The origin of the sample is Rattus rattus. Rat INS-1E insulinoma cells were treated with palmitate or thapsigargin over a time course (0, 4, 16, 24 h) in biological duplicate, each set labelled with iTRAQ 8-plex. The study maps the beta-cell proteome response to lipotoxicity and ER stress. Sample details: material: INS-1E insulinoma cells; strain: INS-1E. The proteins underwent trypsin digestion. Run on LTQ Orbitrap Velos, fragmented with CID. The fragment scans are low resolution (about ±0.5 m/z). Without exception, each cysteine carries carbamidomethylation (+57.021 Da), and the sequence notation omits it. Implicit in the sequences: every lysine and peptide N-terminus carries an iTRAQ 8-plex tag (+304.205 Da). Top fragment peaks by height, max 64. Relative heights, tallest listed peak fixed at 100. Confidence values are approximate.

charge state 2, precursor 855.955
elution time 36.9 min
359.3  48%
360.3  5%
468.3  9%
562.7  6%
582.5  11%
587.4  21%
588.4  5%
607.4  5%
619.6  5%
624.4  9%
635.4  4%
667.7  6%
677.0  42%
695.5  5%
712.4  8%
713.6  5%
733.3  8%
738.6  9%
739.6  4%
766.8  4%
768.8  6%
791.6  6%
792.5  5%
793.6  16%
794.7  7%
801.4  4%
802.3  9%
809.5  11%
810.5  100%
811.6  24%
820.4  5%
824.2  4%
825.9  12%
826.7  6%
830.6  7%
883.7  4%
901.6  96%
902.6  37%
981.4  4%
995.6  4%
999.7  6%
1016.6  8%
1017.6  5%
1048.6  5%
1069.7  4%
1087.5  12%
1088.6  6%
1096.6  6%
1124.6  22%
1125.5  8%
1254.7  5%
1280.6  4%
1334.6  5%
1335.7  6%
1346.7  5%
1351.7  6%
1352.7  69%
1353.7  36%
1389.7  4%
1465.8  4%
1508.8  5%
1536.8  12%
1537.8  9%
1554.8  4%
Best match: YRADAGGELDLAR (0.99)
Intensity explained: 78%
Backbone bonds with an ion: 10 of 12
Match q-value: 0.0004
From protein: Acyl-coenzyme A thioesterase 2, mitochondrial (Acot2, O55171)
Order not fixed by the main ion series: L9-D10
Interpreted peaks:
mz,ion
359.3,y3
360.3,y3 M+1
468.3,b1
587.4,y5
588.4,y5 M+1
607.4,b2-NH3
624.4,b2
677.0,b10 2+
695.5,b3
793.6,b4-NH3
794.7,b4-NH3 M+1
810.5,b4
811.6,b4 M+1
830.6,y8
901.6,y9
902.6,y9 M+1
995.6,b7
1016.6,y10
1017.6,y10 M+1
1069.7,y11-H2O
1087.5,y11
1088.6,y11 M+1
1096.6,a8
1124.6,b8
1125.5,b8 M+1
1334.6,b10-H2O
1335.7,b10-NH3
1352.7,b10
1353.7,b10 M+1
1465.8,b11
1508.8,a12
1536.8,b12
1537.8,b12 M+1